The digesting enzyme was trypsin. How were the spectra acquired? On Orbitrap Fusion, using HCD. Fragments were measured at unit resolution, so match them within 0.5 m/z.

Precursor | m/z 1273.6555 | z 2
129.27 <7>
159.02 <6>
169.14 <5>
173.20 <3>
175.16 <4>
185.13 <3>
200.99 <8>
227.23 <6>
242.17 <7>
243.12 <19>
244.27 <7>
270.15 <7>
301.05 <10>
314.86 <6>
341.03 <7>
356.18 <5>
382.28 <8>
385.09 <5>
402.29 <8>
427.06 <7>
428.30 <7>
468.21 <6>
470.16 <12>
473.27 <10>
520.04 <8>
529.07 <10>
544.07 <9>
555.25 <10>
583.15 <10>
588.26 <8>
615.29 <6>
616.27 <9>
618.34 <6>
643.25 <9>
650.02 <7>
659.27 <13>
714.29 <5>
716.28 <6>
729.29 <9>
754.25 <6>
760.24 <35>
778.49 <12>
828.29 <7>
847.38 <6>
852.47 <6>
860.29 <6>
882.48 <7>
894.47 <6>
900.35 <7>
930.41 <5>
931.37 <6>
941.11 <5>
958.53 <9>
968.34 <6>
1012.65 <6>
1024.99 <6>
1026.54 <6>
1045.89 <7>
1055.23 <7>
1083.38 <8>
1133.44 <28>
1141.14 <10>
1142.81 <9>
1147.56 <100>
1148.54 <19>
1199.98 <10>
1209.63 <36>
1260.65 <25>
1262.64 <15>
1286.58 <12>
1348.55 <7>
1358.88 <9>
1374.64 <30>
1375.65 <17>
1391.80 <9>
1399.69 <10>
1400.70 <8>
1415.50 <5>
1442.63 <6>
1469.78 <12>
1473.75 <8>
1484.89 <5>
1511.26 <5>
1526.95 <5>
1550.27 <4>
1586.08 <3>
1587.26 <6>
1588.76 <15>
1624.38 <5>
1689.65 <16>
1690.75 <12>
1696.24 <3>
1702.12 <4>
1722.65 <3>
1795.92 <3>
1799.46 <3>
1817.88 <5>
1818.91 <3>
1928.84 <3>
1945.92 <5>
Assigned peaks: no assignments
Leading candidate: no confident match